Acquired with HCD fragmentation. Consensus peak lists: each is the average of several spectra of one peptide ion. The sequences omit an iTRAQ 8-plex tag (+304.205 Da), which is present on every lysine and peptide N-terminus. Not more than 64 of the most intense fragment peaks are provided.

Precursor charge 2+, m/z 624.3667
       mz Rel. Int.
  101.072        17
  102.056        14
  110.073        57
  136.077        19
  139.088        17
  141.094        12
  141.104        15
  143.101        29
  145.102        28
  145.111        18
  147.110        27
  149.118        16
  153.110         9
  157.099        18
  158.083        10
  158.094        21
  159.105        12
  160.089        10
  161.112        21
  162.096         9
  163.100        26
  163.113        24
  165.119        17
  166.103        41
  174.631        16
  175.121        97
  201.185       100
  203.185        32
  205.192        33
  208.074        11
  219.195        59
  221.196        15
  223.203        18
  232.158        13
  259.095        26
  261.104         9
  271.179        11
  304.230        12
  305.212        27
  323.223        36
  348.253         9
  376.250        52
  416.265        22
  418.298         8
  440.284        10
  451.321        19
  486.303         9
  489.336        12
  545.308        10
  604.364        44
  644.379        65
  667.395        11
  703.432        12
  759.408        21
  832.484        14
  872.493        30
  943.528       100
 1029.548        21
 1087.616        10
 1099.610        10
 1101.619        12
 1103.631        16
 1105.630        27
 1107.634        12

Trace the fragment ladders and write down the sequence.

The precursor's neutral mass is 1246.719 Da, given m/z 624.3667 and charge 2+.

y-ion ladder, read starting at the C-terminus, from H2O plus a proton (19.018):
y1 175.121: +156.103 = R
y3 416.265: +241.144 = possibly L/I + Q (order not shown)
y4 545.308: +129.043 = E
y5 644.379: +99.071 = V
y6 759.408: +115.029 = D
y7 872.493: +113.085 = L/I
Subtract the last y ion from the whole peptide (MH+): 375.23 = A with the terminal +304.21

b series, N-terminal residue first, counted from a proton (1.007):
b1 376.250: +375.243 = A with the terminal +304.21
b2 489.336: +113.086 = L/I
b3 604.364: +115.028 = D
b4 703.432: +99.068 = V
b5 832.484: +129.052 = E
MH+ minus water minus the last b ion: 397.23 = a stretch that the mass alone does not identify

Putting the steps together: ALDVE{241.144}R. This is not a full sequence. L stands for leucine or isoleucine, which have the same mass.

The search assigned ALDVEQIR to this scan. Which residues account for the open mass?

- QI: calculated 241.143, observed 241.144
Whole peptide: calculated 1246.719 Da, measured 1246.719.

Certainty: 99%
Identified fragments: 101.072: imm. Q; 102.056: imm. E; 158.094: y1-NH3; 175.121: y1; 271.179: y2-NH3; 305.212: intact tag; 348.253: a1; 376.250: b1; 416.265: y3; 489.336: b2; 545.308: y4; 604.364: b3; 644.379: y5; 703.432: b4; 759.408: y6; 832.484: b5; 872.493: y7; 943.528: b6-NH3